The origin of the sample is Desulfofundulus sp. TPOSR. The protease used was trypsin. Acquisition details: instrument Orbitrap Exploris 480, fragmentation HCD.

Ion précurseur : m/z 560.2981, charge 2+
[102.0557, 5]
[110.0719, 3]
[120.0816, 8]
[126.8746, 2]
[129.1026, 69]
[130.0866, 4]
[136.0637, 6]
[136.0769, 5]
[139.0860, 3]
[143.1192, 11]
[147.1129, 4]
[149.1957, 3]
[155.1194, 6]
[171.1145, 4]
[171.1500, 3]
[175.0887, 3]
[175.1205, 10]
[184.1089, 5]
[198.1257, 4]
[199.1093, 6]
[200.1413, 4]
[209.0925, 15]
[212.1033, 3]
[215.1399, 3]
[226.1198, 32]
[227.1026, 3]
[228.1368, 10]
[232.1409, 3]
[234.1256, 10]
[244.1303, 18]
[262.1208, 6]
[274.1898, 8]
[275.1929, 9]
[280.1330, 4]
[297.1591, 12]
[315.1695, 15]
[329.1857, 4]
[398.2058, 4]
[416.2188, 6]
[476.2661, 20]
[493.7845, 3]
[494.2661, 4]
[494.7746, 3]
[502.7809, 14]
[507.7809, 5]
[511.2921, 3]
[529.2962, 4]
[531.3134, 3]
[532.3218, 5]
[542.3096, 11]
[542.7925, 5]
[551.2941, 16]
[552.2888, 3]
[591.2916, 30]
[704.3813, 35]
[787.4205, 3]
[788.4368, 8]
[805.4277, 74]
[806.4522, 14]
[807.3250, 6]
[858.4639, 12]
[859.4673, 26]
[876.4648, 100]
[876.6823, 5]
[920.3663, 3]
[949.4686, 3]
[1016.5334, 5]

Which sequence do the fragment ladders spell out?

Precursor m/z 560.2981, charge 2+, neutral mass 1118.582 Da.

Take water plus a proton (19.018) as the start and read the y series from the C-terminus:
y1 175.1205: +156.1027 = R
y2 232.1409: +57.0204 = G
y4 476.2661: +244.1252 = a gap (could be F + P, or L/I + M, in either order)
y5 591.2916: +115.0255 = D
y6 704.3813: +113.0897 = L/I
y7 805.4277: +101.0464 = T
y8 876.4648: +71.0371 = A
From the final y ion to the whole peptide (MH+): 243.12 = a gap (could be D + K, or R + S, in either order)

Starting from a proton (1.007), the b series reads from the N-terminus:
b2 244.1303: +243.1230 = a gap (could be D + K, or R + S, in either order)
b3 315.1695: +71.0392 = A
b4 416.2188: +101.0493 = T
b5 529.2962: +113.0774 = L/I

Combined: [243.1230 Da]ATLD[244.1252 Da]GR. These steps give only the mass of each gap. L = Leu or Ile.

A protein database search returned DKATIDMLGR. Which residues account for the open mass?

Gap 243.1230 -> DK (243.122)
Gap 244.1252 -> ML (244.125)
Calculated mass 1118.575 Da; observed 1118.582 Da.

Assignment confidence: 99%
Interpreted peaks: internal LG-CO (143.12) | internal LG (171.11) | y1 (175.12) | internal KA (200.14) | internal TI (215.14) | b2-H2O (226.12) | b2-NH3 (227.10) | y2 (232.14) | b2 (244.13) | b3-H2O (297.16) | b3 (315.17) | b4-H2O (398.21) | b4 (416.22) | y4 (476.27) | y9-H2O++ (493.78) | y9-NH3++ (494.27) | y9++ (502.78) | b5-H2O (511.29) | b5 (529.30) | precursor-H2O++ (551.29) | y5 (591.29) | y6 (704.38) | y7-H2O (787.42) | y7 (805.43) | y8-H2O (858.46) | y8 (876.46)